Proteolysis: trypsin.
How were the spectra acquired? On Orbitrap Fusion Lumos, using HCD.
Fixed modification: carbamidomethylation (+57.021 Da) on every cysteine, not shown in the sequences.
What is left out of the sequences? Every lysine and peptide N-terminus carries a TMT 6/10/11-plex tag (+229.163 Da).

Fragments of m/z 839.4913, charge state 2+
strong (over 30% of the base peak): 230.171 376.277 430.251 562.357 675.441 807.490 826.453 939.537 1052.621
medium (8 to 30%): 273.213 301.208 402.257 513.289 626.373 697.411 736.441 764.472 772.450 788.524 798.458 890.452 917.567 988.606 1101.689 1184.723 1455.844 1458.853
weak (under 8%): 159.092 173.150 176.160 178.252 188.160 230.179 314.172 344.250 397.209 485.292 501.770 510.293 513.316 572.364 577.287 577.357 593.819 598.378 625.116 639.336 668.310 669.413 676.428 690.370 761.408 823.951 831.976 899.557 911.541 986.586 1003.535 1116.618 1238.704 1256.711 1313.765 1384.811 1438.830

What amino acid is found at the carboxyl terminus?
Lysine (K).

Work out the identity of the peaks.
376.277 → y1 +K
562.357 → y2 +W
675.441 → y3 +L
788.524 → y4 +I
917.567 → y5 +E
988.606 → y6 +A
1101.689 → y7 +L
301.208 → b1 +A
430.251 → b2 +E
577.287 → b3 +M[Oxidation]
690.370 → b4 +L
761.408 → b5 +A
890.452 → b6 +E
1003.535 → b7 +I
1116.618 → b8 +L
899.557 → y5-H2O
1184.723 → y8-CH4SO
1313.765 → y9-CH4SO
513.289 → b3-CH4SO
626.373 → b4-CH4SO
697.411 → b5-CH4SO
826.453 → b6-CH4SO
939.537 → b7-CH4SO
1052.621 → b8-CH4SO
1238.704 → b9-CH4SO
273.213 → a1
402.257 → a2
807.490 → precursor-CH4SO^2
314.172 → internal-LAE
159.092 → imm W
230.171 → whole tag

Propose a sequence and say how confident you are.
AEM[Oxidation]LAEILWK [99%]

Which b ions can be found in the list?
b1, b2, b3, b4, b5, b6, b7 and b8.

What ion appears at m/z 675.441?
Assignment for m/z 675.441: y3, i.e. the last 3 residues (LWK), charge 1+.

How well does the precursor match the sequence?
The mass error is +6.2 ppm, as the calculated m/z is 839.4861.